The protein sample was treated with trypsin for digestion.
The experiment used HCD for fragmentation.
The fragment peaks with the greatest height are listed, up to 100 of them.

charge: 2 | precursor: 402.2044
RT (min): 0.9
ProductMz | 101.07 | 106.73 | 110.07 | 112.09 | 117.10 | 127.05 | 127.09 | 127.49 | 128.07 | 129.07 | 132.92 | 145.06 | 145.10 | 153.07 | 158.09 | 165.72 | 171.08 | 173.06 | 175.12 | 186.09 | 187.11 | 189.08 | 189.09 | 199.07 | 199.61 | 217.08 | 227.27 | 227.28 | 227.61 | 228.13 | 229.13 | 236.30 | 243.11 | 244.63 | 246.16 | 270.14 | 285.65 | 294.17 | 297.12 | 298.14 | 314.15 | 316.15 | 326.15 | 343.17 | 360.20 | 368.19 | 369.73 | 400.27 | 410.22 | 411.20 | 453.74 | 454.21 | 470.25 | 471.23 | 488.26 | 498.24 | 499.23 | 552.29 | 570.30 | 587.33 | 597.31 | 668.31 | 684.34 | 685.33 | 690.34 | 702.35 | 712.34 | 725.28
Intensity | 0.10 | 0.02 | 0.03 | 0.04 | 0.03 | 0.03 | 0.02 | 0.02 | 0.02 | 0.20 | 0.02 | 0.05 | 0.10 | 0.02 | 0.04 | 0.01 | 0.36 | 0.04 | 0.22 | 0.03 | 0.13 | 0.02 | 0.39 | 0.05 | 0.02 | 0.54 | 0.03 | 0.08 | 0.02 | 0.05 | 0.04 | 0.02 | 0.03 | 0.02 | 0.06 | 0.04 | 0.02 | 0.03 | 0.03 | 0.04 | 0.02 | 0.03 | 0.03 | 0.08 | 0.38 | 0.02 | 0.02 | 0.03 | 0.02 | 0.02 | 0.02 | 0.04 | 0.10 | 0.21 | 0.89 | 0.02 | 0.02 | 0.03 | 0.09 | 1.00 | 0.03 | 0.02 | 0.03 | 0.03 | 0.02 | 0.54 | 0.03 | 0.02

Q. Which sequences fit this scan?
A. TDVQNAR 0.99

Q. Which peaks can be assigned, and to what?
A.
101.07,imm. Q
112.09,imm. R-NH3
158.09,y1-NH3
175.12,y1
186.09,int(NA)
189.09,a2
199.07,b2-H2O
217.08,b2
228.13,int(VQ)
229.13,y2-NH3
243.11,int(QN)
244.63,y4^2
246.16,y2
285.65,y5-NH3^2
294.17,y5^2
298.14,b3-H2O
314.15,int(QNA)
316.15,b3
343.17,y3-NH3
360.20,y3
470.25,y4-H2O
471.23,y4-NH3
488.26,y4
570.30,y5-NH3
587.33,y5
684.34,y6-H2O
685.33,y6-NH3
702.35,y6

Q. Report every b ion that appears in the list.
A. b2 and b3.